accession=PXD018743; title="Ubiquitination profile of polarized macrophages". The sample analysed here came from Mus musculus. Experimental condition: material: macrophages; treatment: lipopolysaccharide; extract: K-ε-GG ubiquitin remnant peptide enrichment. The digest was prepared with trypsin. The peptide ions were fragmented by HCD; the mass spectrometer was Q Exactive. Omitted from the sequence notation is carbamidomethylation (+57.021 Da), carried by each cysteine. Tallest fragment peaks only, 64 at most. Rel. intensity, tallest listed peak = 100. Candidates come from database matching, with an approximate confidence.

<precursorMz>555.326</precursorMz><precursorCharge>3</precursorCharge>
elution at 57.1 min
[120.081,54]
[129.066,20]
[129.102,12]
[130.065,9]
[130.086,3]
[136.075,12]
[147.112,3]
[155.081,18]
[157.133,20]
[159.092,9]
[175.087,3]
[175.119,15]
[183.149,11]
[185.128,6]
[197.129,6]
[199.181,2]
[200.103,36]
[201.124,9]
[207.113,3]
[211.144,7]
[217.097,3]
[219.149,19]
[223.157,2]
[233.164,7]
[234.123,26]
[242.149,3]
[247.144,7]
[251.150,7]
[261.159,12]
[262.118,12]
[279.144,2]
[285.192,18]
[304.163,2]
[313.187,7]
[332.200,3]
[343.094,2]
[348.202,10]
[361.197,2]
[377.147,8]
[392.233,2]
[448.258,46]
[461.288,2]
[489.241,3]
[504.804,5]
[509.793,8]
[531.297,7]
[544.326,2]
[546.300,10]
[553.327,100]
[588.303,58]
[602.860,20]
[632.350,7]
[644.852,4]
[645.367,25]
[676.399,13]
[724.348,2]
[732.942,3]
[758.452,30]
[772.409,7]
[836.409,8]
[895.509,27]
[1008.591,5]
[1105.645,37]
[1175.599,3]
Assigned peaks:
imm. F	120.081
b2	129.066
int(AI-CO)	157.133
y1	175.119
int(PI-CO)	183.149
int(AI)	185.128
int(VP)	197.129
b3	200.103
int(PI)	211.144
int(FV-CO)	219.149
int(IH-CO)	223.157
int(IF-CO)	233.164
int(GAI)	242.149
int(FV)	247.144
int(IH)	251.150
int(IF)	261.159
a4	285.192
y2	304.163
b4	313.187
int(AIF)	332.200
int(PIH)	348.202
y6²⁺	448.258
int(PIHL)	461.288
y7²⁺	504.804
y8-H2O²⁺	544.326
y3	546.300
y8²⁺	553.327
y9²⁺	602.860
y4	645.367
y10²⁺	676.399
y11²⁺	732.942
y5	758.452
y6	895.509
y7	1008.591
y8	1105.645
Rank 1: AGAIFVPIHLVK[GG]ER (confidence 0.99)
PTMs: a diglycine remnant of ubiquitin on K12
Theoretical neutral mass: 1662.9570 Da
Intensity explained: 71%
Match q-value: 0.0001